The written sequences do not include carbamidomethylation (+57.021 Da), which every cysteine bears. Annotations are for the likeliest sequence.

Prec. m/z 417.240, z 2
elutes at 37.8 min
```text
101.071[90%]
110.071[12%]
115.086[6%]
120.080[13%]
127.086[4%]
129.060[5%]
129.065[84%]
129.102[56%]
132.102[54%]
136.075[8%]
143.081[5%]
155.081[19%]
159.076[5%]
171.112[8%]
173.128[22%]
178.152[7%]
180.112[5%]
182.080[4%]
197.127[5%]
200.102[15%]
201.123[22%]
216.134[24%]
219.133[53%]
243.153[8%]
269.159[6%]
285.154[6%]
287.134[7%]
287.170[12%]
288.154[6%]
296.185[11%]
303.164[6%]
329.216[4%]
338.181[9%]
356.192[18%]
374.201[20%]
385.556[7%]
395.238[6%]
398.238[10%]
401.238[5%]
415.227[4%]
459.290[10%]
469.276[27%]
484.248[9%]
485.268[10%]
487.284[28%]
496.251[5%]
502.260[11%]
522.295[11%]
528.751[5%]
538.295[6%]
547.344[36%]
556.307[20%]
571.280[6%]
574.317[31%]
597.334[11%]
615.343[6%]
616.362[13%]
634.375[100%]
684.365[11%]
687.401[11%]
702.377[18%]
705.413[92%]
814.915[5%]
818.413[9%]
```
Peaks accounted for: y1 (132.102); y2 (219.133); y5 (547.344); y6 (634.375); y7 (705.413); b2 (129.065); b3 (200.102); b4 (287.134); b5 (415.227); b6 (502.260); b7 (615.343); b8 (702.377); y2-H2O (201.123); y4-H2O (401.238); y6-H2O (616.362); y7-H2O (687.401); b6-H2O (484.248); b7-H2O (597.334); b8-H2O (684.365); a2 (101.071); AA-CO internal (115.086); AA internal (143.081); AS internal (159.076); SK internal (216.134); ASK-H2O internal (269.159); SKS-H2O internal (285.154); ASK internal (287.170); SLS internal (288.154); SKS internal (303.164); KSL internal (329.216); ASKS internal (374.201)
Call: GAASKSLSL (0.99)
Explained intensity: 65%
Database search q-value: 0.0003
Residues whose order the peaks leave open: G1-A2

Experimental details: Experimental condition: organism: Homo sapiens infected with Mycobacterium bovis BCG; strain: THP-1; material: macrophage-like cells (PMA-differentiated); treatment: infection with BCG-GFP; extract: HLA class I-bound peptides (W6/32 immunoprecipitation); fraction: pooled odd HPLC fractions. Note that the peptides were measured with no protease digestion. Spectra were acquired on Orbitrap Fusion Lumos.